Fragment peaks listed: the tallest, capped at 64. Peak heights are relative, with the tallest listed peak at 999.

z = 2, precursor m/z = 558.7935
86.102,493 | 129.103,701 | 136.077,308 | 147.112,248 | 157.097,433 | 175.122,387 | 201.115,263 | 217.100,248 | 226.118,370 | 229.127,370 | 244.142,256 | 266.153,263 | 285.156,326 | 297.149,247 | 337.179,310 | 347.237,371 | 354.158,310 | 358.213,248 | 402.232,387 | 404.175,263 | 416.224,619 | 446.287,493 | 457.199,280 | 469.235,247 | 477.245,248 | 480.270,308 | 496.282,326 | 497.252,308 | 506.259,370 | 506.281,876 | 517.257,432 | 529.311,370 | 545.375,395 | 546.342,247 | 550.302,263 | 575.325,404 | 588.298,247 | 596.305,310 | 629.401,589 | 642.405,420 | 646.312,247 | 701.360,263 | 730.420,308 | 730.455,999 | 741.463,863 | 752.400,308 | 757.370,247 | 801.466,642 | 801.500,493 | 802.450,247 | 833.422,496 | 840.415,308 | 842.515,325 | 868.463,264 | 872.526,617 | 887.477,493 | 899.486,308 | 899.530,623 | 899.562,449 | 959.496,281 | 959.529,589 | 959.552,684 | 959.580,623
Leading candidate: GC(+57.02)GTVLLSGPR (prob. 99%)
Molecular formula: C46H81N15O15S
Calculated monoisotopic mass: 1115.5757 Da
Precursor error: -2.9 ppm
Share of listed intensity explained: 15%
Bonds covered: 7 of 10
Observed mass: 1115.572 Da
Matched peaks: y1+ at 175.122; y4+ at 416.224; y5+ at 529.311; y6+ at 642.405; b7+ at 701.360; y7+ at 741.463; y8+ at 842.515; y9+ at 899.530

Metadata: The sample derives from Homo sapiens. Sample details: strain: induced pluripotent stem cell line 606A1, passage 46; material: cell lysate. Cleavage enzyme: trypsin. Source instrument: TripleTOF 5600.